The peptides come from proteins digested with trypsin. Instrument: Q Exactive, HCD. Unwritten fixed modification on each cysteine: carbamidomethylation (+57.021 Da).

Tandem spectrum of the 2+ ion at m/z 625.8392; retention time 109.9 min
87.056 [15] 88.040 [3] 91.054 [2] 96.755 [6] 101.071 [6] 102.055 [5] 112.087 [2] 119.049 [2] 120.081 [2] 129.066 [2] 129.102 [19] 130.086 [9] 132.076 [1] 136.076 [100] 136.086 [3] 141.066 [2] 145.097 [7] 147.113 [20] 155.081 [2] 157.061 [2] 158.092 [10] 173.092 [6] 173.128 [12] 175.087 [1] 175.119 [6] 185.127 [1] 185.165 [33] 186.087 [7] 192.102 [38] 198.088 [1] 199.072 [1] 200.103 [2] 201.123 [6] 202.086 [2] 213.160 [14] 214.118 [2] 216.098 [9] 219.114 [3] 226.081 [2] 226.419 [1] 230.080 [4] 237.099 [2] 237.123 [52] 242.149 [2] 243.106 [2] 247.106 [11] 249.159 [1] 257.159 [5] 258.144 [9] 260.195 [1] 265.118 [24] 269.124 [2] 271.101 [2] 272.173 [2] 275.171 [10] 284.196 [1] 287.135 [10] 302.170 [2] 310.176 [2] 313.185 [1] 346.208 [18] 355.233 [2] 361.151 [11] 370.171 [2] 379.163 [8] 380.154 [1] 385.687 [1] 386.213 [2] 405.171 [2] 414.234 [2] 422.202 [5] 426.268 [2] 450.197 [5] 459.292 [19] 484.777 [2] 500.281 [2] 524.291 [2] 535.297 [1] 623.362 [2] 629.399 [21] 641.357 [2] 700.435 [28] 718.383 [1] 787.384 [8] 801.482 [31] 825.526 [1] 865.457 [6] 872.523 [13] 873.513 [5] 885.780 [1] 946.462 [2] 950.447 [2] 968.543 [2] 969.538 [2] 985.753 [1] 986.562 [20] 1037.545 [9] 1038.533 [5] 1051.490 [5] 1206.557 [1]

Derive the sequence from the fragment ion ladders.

The precursor appears at m/z 625.8392 with charge 2+; its neutral mass is 1249.664 Da.

Beginning at water plus a proton (19.018), read the y ions from the C-terminus:
y1 147.113: +128.095 = K
y2 275.171: +128.058 = Q
y3 346.208: +71.037 = A
y4 459.292: +113.084 = L/I
y6 629.399: +170.107 = a gap consistent with A + V, or G + L/I
y7 700.435: +71.036 = A
y8 801.482: +101.047 = T
y9 872.523: +71.041 = A
y10 986.562: +114.039 = N
How far from the last y ion to MH+? 264.11 = a gap consistent with T + Y

The b-ion series, read from the N-terminus, with a start of 1.007 (one proton):
b2 265.118: +264.111 = a gap consistent with T + Y
b3 379.163: +114.045 = N
b4 450.197: +71.034 = A

The steps fix [264.111]NATA[170.107]LAQK, where a mass stands for residues that they leave open. L is written for L/I.

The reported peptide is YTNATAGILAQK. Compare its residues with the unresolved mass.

- YT: calculated 264.111, observed 264.111
- GI: calculated 170.106, observed 170.107
Peptide mass: 1249.667 Da (calculated).

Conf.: 99%
Ion assignments:
147.113 → y1
275.171 → y2
346.208 → y3
459.292 → y4
629.399 → y6
700.435 → y7
801.482 → y8
872.523 → y9
986.562 → y10
265.118 → b2
379.163 → b3
450.197 → b4
129.102 → y1-H2O
130.086 → y1-NH3
257.159 → y2-H2O
258.144 → y2-NH3
968.543 → y10-H2O
969.538 → y10-NH3
484.777 → y10-H2O++
247.106 → b2-H2O
361.151 → b3-H2O
237.123 → a2
422.202 → a4
129.066 → internal-AG
145.097 → internal-AT-CO
155.081 → internal-AT-H2O
158.092 → internal-NA-CO
173.092 → internal-AT
185.127 → internal-LA
186.087 → internal-NA
198.088 → internal-TN-H2O
200.103 → internal-AQ
216.098 → internal-TN
242.149 → internal-AGI
269.124 → internal-TNA-H2O
284.196 → internal-GIL
287.135 → internal-TNA
313.185 → internal-LAQ
355.233 → internal-AGIL
426.268 → internal-ILAQ
87.056 → immonium N
101.071 → immonium Q
136.076 → immonium Y
Probable second peptide in the scan: SLTYCQINPR, 2+, precursor 626.31. Ions: y1 175.119, b2 201.123, y2 272.173, b3 302.170, y3 386.213, y6 787.384, y7 950.447